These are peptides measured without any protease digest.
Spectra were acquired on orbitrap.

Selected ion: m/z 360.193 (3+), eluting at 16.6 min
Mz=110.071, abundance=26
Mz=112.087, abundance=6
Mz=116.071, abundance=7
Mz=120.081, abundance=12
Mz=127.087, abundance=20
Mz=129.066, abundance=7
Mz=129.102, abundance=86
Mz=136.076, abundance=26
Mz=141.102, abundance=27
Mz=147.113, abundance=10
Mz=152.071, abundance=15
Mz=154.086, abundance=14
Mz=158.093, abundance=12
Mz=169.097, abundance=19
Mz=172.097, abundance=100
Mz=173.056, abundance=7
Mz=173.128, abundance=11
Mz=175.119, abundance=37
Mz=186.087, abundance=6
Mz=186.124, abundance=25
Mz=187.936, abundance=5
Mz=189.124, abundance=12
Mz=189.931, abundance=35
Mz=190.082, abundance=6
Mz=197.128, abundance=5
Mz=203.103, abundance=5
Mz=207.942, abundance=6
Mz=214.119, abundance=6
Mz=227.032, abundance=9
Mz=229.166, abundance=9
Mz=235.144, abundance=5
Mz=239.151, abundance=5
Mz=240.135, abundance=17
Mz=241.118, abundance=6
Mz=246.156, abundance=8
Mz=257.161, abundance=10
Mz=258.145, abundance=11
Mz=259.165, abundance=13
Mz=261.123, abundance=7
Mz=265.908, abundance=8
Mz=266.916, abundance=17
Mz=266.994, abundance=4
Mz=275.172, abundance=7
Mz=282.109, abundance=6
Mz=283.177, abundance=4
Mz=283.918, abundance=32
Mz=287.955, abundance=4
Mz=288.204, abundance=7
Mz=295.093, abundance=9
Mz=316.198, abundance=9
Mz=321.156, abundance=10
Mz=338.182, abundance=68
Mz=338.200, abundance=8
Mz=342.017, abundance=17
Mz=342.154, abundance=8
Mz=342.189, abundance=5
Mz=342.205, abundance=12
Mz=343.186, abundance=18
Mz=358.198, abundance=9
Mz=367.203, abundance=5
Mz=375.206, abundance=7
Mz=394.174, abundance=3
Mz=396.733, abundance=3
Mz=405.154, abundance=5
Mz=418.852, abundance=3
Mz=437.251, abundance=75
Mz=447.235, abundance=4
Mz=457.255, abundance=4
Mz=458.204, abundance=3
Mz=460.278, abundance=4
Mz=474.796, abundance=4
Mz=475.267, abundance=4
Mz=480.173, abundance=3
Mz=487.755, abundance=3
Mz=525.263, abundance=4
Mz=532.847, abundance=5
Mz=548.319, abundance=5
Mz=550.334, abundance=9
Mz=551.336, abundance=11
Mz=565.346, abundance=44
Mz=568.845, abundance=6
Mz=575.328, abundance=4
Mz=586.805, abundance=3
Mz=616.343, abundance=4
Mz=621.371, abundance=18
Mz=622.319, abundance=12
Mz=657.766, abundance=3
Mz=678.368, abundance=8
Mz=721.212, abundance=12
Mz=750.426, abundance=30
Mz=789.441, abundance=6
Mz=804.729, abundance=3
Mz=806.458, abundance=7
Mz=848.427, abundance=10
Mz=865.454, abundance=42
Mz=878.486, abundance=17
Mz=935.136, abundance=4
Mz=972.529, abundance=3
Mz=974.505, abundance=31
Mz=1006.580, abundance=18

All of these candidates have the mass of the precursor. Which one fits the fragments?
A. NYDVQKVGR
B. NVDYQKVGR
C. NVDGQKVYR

C
b and y ions with a match: 1 for A, 4 for B and 8 for C.

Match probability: 99%
Annotation: y3 (437.251), y2 (338.182), y4 (565.346), y7 (865.454), y1 (175.119), y6 (750.426), immonium Y (136.076), a2 (186.124), y1-NH3 (158.093), y7-NH3 (848.427), y2-NH3 (321.156), immonium R-NH3 (112.087), b2 (214.119), y6-NH3^2 (367.203), y4-NH3 (548.319), y4^2 (283.177)